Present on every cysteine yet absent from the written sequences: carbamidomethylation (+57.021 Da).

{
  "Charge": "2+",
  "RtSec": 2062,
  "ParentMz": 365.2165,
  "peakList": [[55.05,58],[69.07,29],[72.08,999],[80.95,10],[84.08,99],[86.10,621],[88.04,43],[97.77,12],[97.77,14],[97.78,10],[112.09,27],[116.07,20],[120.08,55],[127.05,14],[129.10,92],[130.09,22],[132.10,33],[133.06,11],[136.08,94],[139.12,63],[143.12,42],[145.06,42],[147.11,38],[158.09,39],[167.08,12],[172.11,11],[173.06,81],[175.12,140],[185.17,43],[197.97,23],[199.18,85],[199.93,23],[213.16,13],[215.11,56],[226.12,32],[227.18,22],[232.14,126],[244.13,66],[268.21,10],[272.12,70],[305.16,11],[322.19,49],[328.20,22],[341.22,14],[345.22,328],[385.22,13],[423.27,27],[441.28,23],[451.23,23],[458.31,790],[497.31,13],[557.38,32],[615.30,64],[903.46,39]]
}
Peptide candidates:
* DGVLIGR [near certain, 99%]
Chemical formula: C31H56N10O10
Monoisotopic mass: 728.4181 Da
Precursor error: +0.5 ppm
Matched intensity: 77%
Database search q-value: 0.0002
Ions assigned: 175.12 [y1] | 232.14 [y2] | 345.22 [y3] | 458.31 [y4] | 557.38 [y5] | 173.06 [b2] | 272.12 [b3] | 158.09 [y1-NH3] | 215.11 [y2-NH3] | 328.20 [y3-NH3] | 441.28 [y4-NH3] | 88.04 [a1] | 145.06 [a2] | 244.13 [a3] | 185.17 [internal-VL-CO] | 199.18 [internal-LI-CO] | 213.16 [internal-VL] | 227.18 [internal-LI] | 72.08 [imm. V] | 86.10 [imm. L/I] | 112.09 [imm. R-NH3]

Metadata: The sample material stems from Schistosoma mansoni. Recorded for this sample: material: esophageal fragment; time: adult, 45 days after mouse infection. Digestion protease: trypsin.